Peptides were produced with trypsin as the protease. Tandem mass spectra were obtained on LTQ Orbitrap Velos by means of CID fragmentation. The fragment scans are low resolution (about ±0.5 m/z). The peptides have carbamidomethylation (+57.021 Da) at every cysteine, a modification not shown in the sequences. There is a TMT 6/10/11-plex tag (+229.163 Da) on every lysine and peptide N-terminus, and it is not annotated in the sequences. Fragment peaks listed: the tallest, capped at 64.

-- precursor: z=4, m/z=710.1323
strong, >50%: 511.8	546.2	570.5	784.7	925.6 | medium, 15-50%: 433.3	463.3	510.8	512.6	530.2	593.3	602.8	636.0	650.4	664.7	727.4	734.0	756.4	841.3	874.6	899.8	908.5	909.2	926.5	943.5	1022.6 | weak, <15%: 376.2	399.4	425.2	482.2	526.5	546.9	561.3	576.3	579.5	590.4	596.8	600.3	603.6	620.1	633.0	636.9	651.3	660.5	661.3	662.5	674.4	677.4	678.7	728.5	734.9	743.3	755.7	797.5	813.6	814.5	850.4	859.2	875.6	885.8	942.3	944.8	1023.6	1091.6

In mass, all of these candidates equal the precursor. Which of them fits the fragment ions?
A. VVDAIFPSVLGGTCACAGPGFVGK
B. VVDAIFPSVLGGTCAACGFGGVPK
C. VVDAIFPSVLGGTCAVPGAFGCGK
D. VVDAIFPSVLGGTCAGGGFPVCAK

Answer: C (VVDAIFPSVLGGTCAVPGAFGCGK). For the b and y ions, the match counts are 9 for A, 8 for B, 17 for C and 8 for D.

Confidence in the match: almost certain, 99%
Matched peaks:
ion	m/z
y8++	511.8
y7+	925.6
y14++	784.7
b16-H2O++	899.8
b6+	874.6
b16++	908.5
y8+	1022.6
y4+	650.4
y2+	433.3
y3+	593.3
y7++	463.3
y7+ isotope	926.5
b5+ or y12++	727.4
b15++	859.2
b6+ isotope	875.6
y5++	399.4
y4+ isotope	651.3
y5+	797.5
y1+	376.2
y3-NH3+	576.3
y8+ isotope	1023.6
y10++	596.8